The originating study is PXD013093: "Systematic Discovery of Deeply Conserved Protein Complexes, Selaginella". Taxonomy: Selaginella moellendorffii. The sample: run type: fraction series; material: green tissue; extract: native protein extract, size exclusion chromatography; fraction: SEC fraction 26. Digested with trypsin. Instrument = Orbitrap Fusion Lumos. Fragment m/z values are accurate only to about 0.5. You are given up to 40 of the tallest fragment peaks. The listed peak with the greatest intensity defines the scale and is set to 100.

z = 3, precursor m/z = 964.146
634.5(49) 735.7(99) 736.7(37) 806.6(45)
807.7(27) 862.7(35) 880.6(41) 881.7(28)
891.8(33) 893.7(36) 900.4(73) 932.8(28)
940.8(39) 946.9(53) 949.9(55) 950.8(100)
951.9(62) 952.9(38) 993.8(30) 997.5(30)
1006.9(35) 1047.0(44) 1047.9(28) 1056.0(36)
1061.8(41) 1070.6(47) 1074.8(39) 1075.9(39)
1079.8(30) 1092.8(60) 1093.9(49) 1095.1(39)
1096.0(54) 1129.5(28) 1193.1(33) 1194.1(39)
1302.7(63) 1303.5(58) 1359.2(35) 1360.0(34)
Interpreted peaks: y5 634.5; y6 +T 735.7; y7 +A 806.6; y8 +S 893.7; y9 +G 950.8; y10 +E 1079.8; y17^2 949.9; y19^2 +VL 1056.0; b8 880.6; b9 +L 993.8; b10 +V 1092.8; b21^2 1129.5; b25^2 1359.2; y9-H2O 932.8; y18-H2O^2 997.5; b8-H2O 862.7; b10-H2O 1074.8; y6 isotope 736.7; y7 isotope 807.7; b8 isotope 881.7; y9 isotope 951.9; b10 isotope 1093.9
Assignment: SFATTSWVLVNSFEELEGSATFQALR (confidence 90%)
Calculated mass: 2889.4185 Da
Share of listed intensity explained: 55%
Cleavages seen: 11 of 25
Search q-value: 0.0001
Neutral mass: 2889.416 Da